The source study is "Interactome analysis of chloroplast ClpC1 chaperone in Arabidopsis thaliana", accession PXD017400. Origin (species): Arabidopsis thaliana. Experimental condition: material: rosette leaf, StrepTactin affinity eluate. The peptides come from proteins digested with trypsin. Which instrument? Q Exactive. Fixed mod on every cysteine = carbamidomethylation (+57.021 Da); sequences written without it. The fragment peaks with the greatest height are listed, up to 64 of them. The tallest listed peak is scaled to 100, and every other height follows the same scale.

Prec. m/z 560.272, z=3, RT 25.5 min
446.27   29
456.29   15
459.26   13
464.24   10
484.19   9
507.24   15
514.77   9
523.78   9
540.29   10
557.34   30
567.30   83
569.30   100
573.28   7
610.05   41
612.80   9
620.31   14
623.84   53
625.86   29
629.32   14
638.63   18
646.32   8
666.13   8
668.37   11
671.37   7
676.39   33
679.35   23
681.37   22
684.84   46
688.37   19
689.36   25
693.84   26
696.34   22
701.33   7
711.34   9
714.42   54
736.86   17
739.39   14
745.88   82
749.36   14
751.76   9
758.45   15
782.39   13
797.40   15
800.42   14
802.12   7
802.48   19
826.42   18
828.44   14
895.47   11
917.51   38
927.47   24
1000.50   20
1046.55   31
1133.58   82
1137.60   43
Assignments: 802.48 is y7, 917.51 is y8, 459.26 is y8++, 1046.55 is y9, 523.78 is y9++, 1133.58 is y10, 567.30 is y10++, 623.84 is y11++, 688.37 is y12++, 745.88 is y13++, 514.77 is y9-H2O++, 679.35 is y12-H2O++, 736.86 is y13-H2O++
Proposed sequence: GMDELSEDDKLTVAR
Probability correct: 99%
Also possible: none in contention
Elemental formula: C68H115N19O28S
Explained intensity: 36%
Bond coverage: 7 of 14
Peptide ends: one end was not made by the enzyme
Residues whose order the peaks leave open: G1-M2, D9-R15